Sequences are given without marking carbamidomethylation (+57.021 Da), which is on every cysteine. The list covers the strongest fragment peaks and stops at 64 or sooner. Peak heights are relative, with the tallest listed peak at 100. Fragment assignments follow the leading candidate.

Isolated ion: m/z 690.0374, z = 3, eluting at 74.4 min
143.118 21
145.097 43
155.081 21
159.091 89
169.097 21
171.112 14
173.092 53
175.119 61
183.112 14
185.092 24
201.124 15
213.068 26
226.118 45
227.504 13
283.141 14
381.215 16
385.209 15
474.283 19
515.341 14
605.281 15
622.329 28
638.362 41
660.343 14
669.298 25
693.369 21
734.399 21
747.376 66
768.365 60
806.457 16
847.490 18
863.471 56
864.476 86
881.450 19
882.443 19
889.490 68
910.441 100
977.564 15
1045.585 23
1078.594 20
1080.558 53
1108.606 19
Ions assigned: 175.119 (y1) | 474.283 (y3) | 660.343 (y5) | 747.376 (y6) | 910.441 (y7) | 1080.558 (y9) | 638.362 (b6) | 889.490 (b9) | 1045.585 (b11) | 226.118 (b2-NH3) | 882.443 (b17-NH3 2+) | 143.118 (int. GI-CO) | 155.081 (int. PG) | 169.097 (int. PA) | 171.112 (int. GI) | 283.141 (int. PAN) | 159.091 (imm. W)
Assignment: NKPANLPPGVGIYSADWLR (high)
Molecular formula: C95H146N26O26
Calculated mass: 2067.0902 Da
Mass error: +0.1 ppm
Matched intensity: 51%
Backbone bonds with an ion: 9 of 18
Order not fixed by the main ion series: N1-L6, P7-G9, A15-D16, W17-L18
Likely interfering peptide: TTVTLGLASAAFAR (2+), giving 622.329 (y6) | 693.369 (y7) | 806.457 (y8) | 863.471 (y9)

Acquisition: Sample from Microbacterium sp. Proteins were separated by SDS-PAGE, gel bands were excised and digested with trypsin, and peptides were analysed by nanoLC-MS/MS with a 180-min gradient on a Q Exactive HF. Sample details: strain: HG3. Enzyme used for proteolysis: trypsin. Instrument used: Q Exactive HF.